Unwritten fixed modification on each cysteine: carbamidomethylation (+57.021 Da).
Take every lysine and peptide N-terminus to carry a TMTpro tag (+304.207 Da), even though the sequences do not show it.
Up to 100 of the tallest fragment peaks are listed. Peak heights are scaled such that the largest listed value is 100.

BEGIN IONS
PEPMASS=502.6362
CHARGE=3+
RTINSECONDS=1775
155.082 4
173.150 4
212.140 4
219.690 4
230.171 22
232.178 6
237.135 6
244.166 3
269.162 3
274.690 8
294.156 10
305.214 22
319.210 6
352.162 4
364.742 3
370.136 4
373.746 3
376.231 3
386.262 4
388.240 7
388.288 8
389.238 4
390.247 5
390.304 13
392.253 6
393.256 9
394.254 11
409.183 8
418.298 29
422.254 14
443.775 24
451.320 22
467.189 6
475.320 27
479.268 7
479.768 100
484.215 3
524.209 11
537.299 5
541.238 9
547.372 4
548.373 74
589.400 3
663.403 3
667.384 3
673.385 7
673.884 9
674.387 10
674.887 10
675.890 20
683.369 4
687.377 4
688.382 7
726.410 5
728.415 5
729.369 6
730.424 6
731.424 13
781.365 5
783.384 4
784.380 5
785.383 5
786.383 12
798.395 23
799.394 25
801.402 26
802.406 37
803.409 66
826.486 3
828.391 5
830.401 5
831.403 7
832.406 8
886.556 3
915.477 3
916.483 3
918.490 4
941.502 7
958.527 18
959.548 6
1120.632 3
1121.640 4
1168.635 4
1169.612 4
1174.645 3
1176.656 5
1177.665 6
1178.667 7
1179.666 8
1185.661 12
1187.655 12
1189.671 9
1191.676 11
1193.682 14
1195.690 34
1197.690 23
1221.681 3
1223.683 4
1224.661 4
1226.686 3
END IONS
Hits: {"IGPRDDPK": "99%"}
Modified residues: only the fixed ones
Cleavages seen: 6 of 7
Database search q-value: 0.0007
Stretches of unproven order: P3-R4
Peak identities: 451.32 [y1]; 548.37 [y2]; 274.69 [y2++]; 663.40 [y3]; 418.30 [b1]; 475.32 [b2]; 364.74 [b4++]; 422.25 [b5++]; 958.53 [b6]; 479.77 [b6++]; 941.50 [b6-NH3]; 390.30 [a1]; 484.22 [internal PRDD]; 305.21 [intact tag]

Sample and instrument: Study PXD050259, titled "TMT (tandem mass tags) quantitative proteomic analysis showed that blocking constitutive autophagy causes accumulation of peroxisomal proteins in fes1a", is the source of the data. The material is from Arabidopsis thaliana. The sample: material: seedlings; medium: MS solid medium. For digestion, trypsin was used. Fragmentation: HCD; instrument: Q Exactive HF.